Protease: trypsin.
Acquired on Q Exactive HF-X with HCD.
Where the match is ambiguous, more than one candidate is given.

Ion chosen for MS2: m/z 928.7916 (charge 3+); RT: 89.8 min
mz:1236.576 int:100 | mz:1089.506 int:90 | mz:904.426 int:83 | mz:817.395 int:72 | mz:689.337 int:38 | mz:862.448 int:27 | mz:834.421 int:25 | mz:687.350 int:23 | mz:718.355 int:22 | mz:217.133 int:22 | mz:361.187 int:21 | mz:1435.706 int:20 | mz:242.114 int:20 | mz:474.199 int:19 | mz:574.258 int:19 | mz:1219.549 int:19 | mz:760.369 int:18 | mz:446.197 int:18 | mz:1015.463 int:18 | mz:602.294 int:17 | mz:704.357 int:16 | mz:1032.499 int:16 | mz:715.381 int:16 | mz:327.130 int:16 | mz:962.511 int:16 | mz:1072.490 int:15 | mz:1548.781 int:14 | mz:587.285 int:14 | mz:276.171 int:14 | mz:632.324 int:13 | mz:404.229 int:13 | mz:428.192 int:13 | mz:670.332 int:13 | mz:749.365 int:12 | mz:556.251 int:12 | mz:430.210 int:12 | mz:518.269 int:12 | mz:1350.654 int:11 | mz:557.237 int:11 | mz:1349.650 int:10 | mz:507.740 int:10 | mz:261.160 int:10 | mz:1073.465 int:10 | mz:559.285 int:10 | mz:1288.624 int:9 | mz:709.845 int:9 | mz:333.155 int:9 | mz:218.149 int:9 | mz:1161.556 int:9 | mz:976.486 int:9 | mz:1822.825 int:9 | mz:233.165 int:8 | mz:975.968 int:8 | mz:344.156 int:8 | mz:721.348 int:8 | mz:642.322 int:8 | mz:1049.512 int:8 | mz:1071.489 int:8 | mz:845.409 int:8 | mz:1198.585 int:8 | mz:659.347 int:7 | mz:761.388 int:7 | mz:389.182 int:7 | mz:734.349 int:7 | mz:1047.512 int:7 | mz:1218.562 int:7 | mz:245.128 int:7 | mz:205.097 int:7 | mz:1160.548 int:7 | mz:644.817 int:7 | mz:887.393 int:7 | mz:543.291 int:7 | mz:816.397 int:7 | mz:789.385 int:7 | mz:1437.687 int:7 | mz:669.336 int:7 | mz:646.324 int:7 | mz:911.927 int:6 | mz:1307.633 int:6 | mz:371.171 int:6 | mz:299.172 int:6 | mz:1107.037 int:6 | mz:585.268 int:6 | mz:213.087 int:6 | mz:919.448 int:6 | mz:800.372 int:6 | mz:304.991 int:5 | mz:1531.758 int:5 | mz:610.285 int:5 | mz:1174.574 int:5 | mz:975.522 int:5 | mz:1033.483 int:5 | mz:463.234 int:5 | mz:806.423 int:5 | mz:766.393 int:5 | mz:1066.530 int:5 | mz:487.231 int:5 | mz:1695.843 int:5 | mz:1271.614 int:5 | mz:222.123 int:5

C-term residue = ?
Lysine, i.e. K.

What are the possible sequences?
SGPFGQIFKPDNFIFGQSGAGNNWAK
Conf.: 99%
Next best: none found

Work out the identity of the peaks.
{"218.149": "y2", "404.229": "y3", "518.269": "y4", "632.324": "y5", "689.337": "y6", "760.369": "y7", "817.395": "y8", "904.426": "y9", "1032.499": "y10", "1089.506": "y11", "1236.576": "y12", "1349.650": "y13", "1822.825": "y17", "911.927": "y17^2", "975.968": "y18^2", "1049.512": "y19^2", "1198.585": "y22^2", "242.114": "b3", "389.182": "b4", "446.197": "b5", "574.258": "b6", "687.350": "b7", "834.421": "b8", "962.511": "b9", "1174.574": "b11", "1288.624": "b12", "644.817": "b12^2", "1435.706": "b13", "718.355": "b13^2", "1548.781": "b14", "1695.843": "b15", "800.372": "y8-NH3", "887.393": "y9-NH3", "1015.463": "y10-NH3", "507.740": "y10-H2O^2", "1071.489": "y11-H2O", "1072.490": "y11-NH3", "1218.562": "y12-H2O", "1219.549": "y12-NH3", "610.285": "y12-NH3^2", "1161.556": "y21-NH3^2", "371.171": "b4-H2O", "428.192": "b5-H2O", "556.251": "b6-H2O", "557.237": "b6-NH3", "669.336": "b7-H2O", "670.332": "b7-NH3", "816.397": "b8-H2O", "1271.614": "b12-NH3", "709.845": "b13-NH3^2", "1531.758": "b14-NH3", "766.393": "b14-NH3^2", "361.187": "a4", "659.347": "a7", "806.423": "a8", "205.097": "int. FG", "213.087": "int. PD", "217.133": "int. PF-CO", "233.165": "int. IF-CO", "245.128": "int. PF", "261.160": "int. IF", "276.171": "int. FK", "299.172": "int. GQI", "327.130": "int. PDN", "333.155": "int. FGQ", "344.156": "int. QSGA", "430.210": "int. PFGQ", "474.199": "int. PDNF", "543.291": "int. PFGQI", "587.285": "int. PDNFI", "734.349": "int. PDNFIF", "1350.654": "y13+i"}

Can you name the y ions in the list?
y2, y3, y4, y5, y6, y7, y8, y9, y10, y11, y12, y13, y17, y18, y19 and y22.

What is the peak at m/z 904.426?
mz=904.426; ion=y9; description=the last 9 residues (SGAGNNWAK), charge 1+